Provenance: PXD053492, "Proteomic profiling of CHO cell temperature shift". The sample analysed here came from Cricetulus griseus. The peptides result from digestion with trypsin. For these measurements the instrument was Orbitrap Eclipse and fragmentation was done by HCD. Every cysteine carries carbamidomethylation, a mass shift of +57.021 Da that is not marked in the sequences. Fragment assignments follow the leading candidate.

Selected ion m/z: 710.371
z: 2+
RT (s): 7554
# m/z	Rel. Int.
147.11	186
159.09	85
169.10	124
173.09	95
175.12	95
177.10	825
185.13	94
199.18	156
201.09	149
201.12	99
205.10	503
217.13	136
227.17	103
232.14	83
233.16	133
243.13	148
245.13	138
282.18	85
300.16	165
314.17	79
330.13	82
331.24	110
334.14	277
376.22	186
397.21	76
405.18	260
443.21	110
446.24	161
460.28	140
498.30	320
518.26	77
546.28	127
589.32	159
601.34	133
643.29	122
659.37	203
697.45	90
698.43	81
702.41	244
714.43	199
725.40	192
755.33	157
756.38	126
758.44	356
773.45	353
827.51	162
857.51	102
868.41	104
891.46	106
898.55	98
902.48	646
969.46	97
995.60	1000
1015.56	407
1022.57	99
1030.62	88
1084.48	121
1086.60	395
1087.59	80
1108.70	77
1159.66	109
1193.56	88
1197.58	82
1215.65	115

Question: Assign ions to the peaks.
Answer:
mz,ion
147.11,y1
177.10,a2
205.10,b2
314.17,int(EAL)
330.13,int(EEA)
331.24,y3
334.14,b3
405.18,b4
443.21,int(EALE)
460.28,y4
518.26,b5
589.32,y5
702.41,y6
773.45,y7
902.48,y8
1015.56,y9
1086.60,y10
1215.65,y11

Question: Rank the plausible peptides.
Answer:
1) GFEALEALEEAIK (high, 99%)
Another precursor seems to contribute: QIIQQNPSLLPALLQQIGR, charge 3, m/z 710.75; its peaks: y1 175.12, y2 232.14, y5 601.34, y6 714.43, b6 725.40, y7 827.51, y8 898.55, y9 995.60, b9 1022.57